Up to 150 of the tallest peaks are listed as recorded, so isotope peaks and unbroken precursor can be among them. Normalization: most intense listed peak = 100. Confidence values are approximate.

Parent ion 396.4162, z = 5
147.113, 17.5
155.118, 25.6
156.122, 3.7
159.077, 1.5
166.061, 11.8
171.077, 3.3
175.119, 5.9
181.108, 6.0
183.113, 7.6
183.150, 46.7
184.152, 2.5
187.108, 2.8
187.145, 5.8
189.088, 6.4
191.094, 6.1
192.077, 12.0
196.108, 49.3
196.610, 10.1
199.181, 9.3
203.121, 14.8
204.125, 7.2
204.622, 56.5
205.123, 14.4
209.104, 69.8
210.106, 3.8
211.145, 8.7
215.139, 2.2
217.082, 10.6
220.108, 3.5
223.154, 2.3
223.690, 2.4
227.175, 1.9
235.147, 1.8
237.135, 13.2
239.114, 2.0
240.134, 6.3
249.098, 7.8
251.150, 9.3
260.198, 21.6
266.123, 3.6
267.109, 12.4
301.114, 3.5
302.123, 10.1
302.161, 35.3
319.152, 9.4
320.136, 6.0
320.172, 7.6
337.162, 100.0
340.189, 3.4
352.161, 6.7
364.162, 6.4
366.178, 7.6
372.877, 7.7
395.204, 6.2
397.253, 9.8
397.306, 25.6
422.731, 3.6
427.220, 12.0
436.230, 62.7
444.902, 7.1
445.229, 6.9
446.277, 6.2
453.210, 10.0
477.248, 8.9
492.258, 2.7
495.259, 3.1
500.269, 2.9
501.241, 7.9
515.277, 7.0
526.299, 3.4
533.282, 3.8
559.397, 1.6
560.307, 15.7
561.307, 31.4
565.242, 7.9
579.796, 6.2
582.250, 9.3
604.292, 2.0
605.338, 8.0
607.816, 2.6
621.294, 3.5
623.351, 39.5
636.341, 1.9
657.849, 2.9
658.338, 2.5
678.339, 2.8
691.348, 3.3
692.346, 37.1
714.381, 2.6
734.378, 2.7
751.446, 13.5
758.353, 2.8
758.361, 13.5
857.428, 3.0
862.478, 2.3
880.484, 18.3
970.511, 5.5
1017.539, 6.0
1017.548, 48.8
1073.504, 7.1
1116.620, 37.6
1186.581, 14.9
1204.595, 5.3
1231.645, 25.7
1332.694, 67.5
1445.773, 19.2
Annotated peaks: 147.113 y1 | 260.198 y2 | 526.299 y4 | 623.351 y5 | 751.446 y6 | 251.150 y6^3 | 880.484 y7 | 1017.548 y8 | 1116.620 y9 | 372.877 y9^3 | 1231.645 y10 | 1332.694 y11 | 444.902 y11^3 | 1445.773 y12 | 636.341 y16^3 | 209.104 b2 | 337.162 b3 | 436.230 b4 | 533.282 b5 | 605.338 y5-18 | 862.478 y7-18 | 500.269 y8-18^2 | 607.816 y10-17^2 | 657.849 y11-18^2 | 658.338 y11-17^2 | 714.381 y12-18^2 | 191.094 b2-18 | 319.152 b3-18 | 320.136 b3-17 | 515.277 b5-18 | 181.108 a2 | 183.150 PI-28 internal | 187.145 IT-28 internal | 189.088 TD-28 internal | 211.145 PI internal | 215.139 IT internal | 217.082 TD internal | 237.135 VH internal | 239.114 HE-28 internal | 249.098 HE-18 internal | 266.123 HQ internal | 267.109 HE internal | 352.161 DVH internal | 364.162 PEH internal | 366.178 VHE internal | 395.204 HEK internal | 427.220 PITD internal | 453.210 TDVH internal | 477.248 PEHL internal | 492.258 HEKP internal | 184.152 PI-28 internal isotope | 210.106 b2 isotope
Possible identities:
1. AHQVPITDVHEKPEHLK (firm)
Molecular formula: C88H140N26O26; Monoisotopic mass: 1977.0432 Da; Precursor error: +0.7 ppm; Share of listed intensity explained: 59%; Cleavages seen: 15 of 16; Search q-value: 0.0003; Source protein: Phosphoketolase (SMACR_06396, A0A8S8ZI62); Taxon: Sordaria macrospora; Stretches of unproven order: E14-H15

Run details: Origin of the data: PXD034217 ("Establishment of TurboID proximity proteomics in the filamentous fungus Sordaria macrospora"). The sample under study is from Sordaria macrospora. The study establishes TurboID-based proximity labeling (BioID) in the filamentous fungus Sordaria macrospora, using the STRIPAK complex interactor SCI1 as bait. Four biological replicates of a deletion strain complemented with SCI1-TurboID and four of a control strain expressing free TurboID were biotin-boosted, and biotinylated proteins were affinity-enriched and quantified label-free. Mycelium ground in liquid nitrogen, lysed, SDS-denatured; biotinylated proteins enriched on Strep-Tactin Sepharose, short SDS-PAGE, in-gel trypsin digest, C18 StageTips; nanoLC C18 50 cm, Q Exactive HF, HCD, label-free quantification (MaxQuant). Experimental condition: material: mycelium; medium: Sordaria Westergaard's medium with 50 nM biotin and 40 mg/L arginine; time: 4 days growth; treatment: biotin boost 10 µM, 30 min; extract: biotin affinity purification (Strep-Tactin). Enzyme used for proteolysis: trypsin. Instrument used: Q Exactive HF. Peaks come from MaxQuant's processed lists, in which most multiply charged fragments are given as 1+.